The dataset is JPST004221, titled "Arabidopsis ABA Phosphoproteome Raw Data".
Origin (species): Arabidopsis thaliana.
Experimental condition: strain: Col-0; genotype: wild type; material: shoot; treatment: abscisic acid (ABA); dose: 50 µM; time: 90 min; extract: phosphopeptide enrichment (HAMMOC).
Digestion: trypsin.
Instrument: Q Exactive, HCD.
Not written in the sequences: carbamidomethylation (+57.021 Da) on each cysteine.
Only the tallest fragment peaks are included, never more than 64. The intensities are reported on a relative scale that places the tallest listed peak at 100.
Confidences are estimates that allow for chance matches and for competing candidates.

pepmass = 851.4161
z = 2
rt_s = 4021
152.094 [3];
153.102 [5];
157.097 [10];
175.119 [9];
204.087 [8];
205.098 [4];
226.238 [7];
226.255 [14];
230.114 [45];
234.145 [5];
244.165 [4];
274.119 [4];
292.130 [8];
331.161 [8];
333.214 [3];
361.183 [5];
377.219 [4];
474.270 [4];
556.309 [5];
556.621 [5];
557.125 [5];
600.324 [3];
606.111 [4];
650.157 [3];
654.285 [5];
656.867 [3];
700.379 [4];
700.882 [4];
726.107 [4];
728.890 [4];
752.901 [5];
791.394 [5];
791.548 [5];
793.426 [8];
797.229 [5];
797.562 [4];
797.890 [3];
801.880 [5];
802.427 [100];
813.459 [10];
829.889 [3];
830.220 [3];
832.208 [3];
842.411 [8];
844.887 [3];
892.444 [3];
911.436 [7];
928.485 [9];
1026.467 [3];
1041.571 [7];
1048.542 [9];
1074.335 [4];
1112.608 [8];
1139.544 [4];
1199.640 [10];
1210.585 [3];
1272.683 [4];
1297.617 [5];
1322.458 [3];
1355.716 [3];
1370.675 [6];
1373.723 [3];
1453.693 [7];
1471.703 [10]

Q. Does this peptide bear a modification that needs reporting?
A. Yes, report phosphorylation on S13.

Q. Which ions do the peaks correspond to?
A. 234.145 [y2 +SK]; 333.214 [y3 +V]; 654.285 [y6 +PGS[+79.9663]]; 911.436 [y8 +TR]; 1026.467 [y9 +D]; 1139.544 [y10 +L]; 1210.585 [y11 +A]; 1297.617 [y12 +S]; 205.098 [b2 +FG]; 292.130 [b3 +S]; 791.394 [b8]; 892.444 [b9 +T]; 1048.542 [b10 +R]; 556.309 [y6-H3PO4]; 813.459 [y8-H3PO4]; 928.485 [y9-H3PO4]; 1041.571 [y10-H3PO4]; 1112.608 [y11-H3PO4]; 1199.640 [y12-H3PO4]; 600.324 [y12-H3PO4(2+)]; 656.867 [y13-H3PO4(2+)]; 700.379 [y14-H3PO4(2+)]; 728.890 [y15-H3PO4(2+)]; 274.119 [b3-H2O]; 802.427 [prec-H3PO4(2+)]; 842.411 [prec-H2O(2+)]; 700.882 [y14-H3PO4(2+) 13C]

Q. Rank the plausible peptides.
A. FGSLSALDTRPGS[+79.9663]VSK (near certain, 98%)

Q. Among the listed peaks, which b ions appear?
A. b2, b3, b8, b9 and b10.